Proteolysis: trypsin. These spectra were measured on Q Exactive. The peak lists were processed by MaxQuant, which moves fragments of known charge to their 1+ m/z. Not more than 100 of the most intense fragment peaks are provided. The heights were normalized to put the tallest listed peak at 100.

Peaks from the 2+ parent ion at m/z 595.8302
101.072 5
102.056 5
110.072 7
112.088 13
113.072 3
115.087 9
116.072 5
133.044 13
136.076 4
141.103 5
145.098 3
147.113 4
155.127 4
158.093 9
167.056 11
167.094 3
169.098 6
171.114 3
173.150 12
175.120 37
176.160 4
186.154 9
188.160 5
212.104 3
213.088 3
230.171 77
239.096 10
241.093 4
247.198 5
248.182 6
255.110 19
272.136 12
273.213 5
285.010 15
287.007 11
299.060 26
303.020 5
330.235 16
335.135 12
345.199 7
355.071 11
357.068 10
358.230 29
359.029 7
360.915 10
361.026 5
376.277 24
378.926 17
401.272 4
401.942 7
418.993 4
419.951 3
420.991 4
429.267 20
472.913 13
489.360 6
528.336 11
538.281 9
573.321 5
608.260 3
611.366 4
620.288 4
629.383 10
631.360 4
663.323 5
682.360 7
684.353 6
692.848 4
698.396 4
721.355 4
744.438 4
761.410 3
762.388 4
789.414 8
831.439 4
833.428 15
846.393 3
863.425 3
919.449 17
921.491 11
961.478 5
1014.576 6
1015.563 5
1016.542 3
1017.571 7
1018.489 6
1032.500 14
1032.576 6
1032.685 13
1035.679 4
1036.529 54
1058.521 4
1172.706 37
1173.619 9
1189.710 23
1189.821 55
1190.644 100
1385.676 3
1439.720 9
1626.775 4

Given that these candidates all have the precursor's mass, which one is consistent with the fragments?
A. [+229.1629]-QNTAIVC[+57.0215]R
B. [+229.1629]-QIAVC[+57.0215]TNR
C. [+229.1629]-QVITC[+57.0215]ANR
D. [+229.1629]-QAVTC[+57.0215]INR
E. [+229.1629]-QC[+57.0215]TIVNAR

D = [+229.1629]-QAVTC[+57.0215]INR. b and y ions matched in the spectrum: 5 for A, 4 for B, 4 for C, 10 for D and 4 for E.

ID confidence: 0.99
Fragment matches: 101.07 (imm(Q)), 112.09 (imm(R-NH3)), 133.04 (imm(C(cam))), 158.09 (y1-NH3), 175.12 (y1), 230.17 (whole tag), 272.14 (y2-NH3), 330.24 (a1), 358.23 (b1), 401.27 (a2), 429.27 (b2), 528.34 (b3), 611.37 (b4-H2O), 629.38 (b4), 663.32 (y5), 762.39 (y6), 789.41 (b5), 833.43 (y7), 1016.54 (b7)